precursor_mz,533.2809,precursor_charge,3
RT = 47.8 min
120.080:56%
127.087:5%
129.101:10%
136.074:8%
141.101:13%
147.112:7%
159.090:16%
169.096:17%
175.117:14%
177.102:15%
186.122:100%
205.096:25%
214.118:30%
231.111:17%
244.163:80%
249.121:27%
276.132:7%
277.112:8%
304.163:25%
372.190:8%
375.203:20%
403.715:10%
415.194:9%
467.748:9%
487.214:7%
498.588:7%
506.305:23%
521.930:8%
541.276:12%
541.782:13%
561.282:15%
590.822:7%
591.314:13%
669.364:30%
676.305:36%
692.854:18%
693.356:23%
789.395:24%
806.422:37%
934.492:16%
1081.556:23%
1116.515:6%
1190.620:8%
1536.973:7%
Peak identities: 120.080 = immonium F; 136.074 = immonium Y; 175.117 = y(1); 177.102 = internal-GF-CO; 186.122 = a(2); 205.096 = internal-GF; 214.118 = b(2); 276.132 = internal-FQ; 304.163 = internal-VGF; 403.715 = y(6) 2+; 467.748 = y(7) 2+; 506.305 = y(4); 541.276 = y(8) 2+; 541.782 = y(8) 2+ 13C; 590.822 = y(9) 2+; 669.364 = y(5); 692.854 = y(11) 2+; 693.356 = y(11) 2+ 13C; 789.395 = y(6)-NH3; 806.422 = y(6); 934.492 = y(7); 1081.556 = y(8)
Proposed sequence: NVGFVFQHYALFR (0.99)
Formula: C78H108N20O17 | Theoretical neutral mass: 1596.8201 Da | Error: +0.5 ppm | Share of listed intensity explained: 60% | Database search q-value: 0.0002 | Precursor neutral mass: 1596.821 Da

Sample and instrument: Proteolysis: trypsin. Acquisition: HCD on Orbitrap Exploris 480.